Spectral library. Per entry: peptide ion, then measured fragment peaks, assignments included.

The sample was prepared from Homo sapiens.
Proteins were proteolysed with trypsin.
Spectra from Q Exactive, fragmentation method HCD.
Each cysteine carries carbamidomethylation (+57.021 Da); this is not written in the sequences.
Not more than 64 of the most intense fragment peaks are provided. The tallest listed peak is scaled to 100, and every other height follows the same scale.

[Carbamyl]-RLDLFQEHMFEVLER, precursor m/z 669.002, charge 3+
110.071 <100> Imm-H
112.087 <4> Imm-R-NH3
115.087 <3>
116.071 <4>
120.081 <35> Imm-F
158.092 <4> y1-NH3
175.119 <23> y1
183.087 <7>
193.108 <6>
200.114 <5> b1
201.123 <3> LD-CO internal
221.103 <6>
225.841 <4>
229.117 <3> LD internal
249.096 <4> EH-H2O internal
251.120 <6> MF-CO internal
267.108 <4> EH internal
269.108 <3> HM internal
277.118 <9> FE internal
279.116 <4> MF internal
287.133 <3> y2-NH3
304.162 <3> y2
368.191 <3>
376.185 <4> DLF internal
385.217 <4>
398.156 <3>
400.219 <4> y3-NH3
408.156 <5> MFE internal
411.198 <10> b3-NH3
417.243 <4> y3
428.224 <20> b3
516.314 <9> y4
519.263 <3>
520.269 <3>
524.283 <3> b4-NH3
527.776 <6>
530.765 <6> y8²⁺
533.259 <5> b8-NH3²⁺
541.308 <18> b4
541.772 <15> b8²⁺
607.292 <6> b9²⁺
645.360 <12> y5
654.669 <7>
660.385 <4> a5
663.328 <14> p-NH3³⁺
671.347 <4> b5-NH3
688.376 <15> b5
745.331 <4>
745.846 <4>
771.412 <3>
788.444 <4> a6
789.412 <3>
792.423 <34> y6
799.414 <3> b6-NH3
816.434 <10> b6
874.476 <4>
900.454 <7>
902.472 <5>
917.485 <9> a7
923.463 <28> y7
928.450 <8> b7-NH3
945.477 <22> b7
1060.522 <7> y8
1189.557 <3> y9
How sure: 90%